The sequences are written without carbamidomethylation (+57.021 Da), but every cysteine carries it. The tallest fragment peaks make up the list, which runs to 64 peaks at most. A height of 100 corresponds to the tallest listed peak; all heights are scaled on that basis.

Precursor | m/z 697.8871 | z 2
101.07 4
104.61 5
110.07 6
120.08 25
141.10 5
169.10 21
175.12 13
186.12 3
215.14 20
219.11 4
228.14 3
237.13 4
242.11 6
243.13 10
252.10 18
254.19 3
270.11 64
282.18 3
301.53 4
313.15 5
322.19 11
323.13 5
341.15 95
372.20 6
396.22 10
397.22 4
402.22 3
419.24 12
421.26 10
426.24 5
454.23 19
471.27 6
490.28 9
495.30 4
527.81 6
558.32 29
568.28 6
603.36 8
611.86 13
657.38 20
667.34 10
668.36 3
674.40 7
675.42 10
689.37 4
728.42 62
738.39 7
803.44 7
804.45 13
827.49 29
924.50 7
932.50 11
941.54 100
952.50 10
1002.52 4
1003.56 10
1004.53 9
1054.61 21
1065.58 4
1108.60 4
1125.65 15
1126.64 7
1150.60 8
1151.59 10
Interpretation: (+27.99)-GSPAINVAVHVFR
How sure: fairly high
Molecular formula: C63H99N19O17
Mass error: +9.3 ppm
Backbone bonds with an ion: 11 of 12
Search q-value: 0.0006
Taxon: Homo sapiens
Observed mass: 1393.760 Da
Residues whose order the peaks leave open: G1-S2
What each peak is:
101.07 4 none
104.61 5 none
110.07 6 H immonium
120.08 25 F immonium
141.10 5 internal PA-CO
169.10 21 internal PA
175.12 13 y1+
186.12 3 none
215.14 20 none
219.11 4 none
228.14 3 internal IN
237.13 4 none
242.11 6 a3+
243.13 10 none
252.10 18 b3-H2O+
254.19 3 none
270.11 64 b3+
282.18 3 internal PAI
301.53 4 none
313.15 5 a4+
322.19 11 y2+
323.13 5 b4-H2O+
341.15 95 b4+
372.20 6 none
396.22 10 internal PAIN
397.22 4 none
402.22 3 none
419.24 12 none
421.26 10 y3+
426.24 5 a5+
454.23 19 b5+
471.27 6 y8++
490.28 9 none
495.30 4 none
527.81 6 y9++
558.32 29 y4+
568.28 6 b6+
603.36 8 none
611.86 13 y11++
657.38 20 y5+
667.34 10 b7+
668.36 3 none
674.40 7 none
675.42 10 none
689.37 4 parent-NH3++
728.42 62 y6+
738.39 7 b8+
803.44 7 none
804.45 13 none
827.49 29 y7+
924.50 7 y8-NH3+
932.50 11 none
941.54 100 y8+
952.50 10 none
1002.52 4 none
1003.56 10 none
1004.53 9 none
1054.61 21 y9+
1065.58 4 none
1108.60 4 none
1125.65 15 y10+
1126.64 7 none
1150.60 8 none
1151.59 10 none

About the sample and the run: The sample was obtained from Homo sapiens. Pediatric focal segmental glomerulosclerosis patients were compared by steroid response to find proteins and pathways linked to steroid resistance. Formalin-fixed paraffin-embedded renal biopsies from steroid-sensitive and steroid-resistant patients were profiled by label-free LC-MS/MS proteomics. Experimental condition: material: kidney biopsy, formalin-fixed paraffin-embedded; clinical group: focal segmental glomerulosclerosis (children). The peptides come from proteins digested with trypsin. Fragmentation by HCD; spectra measured on Q Exactive HF.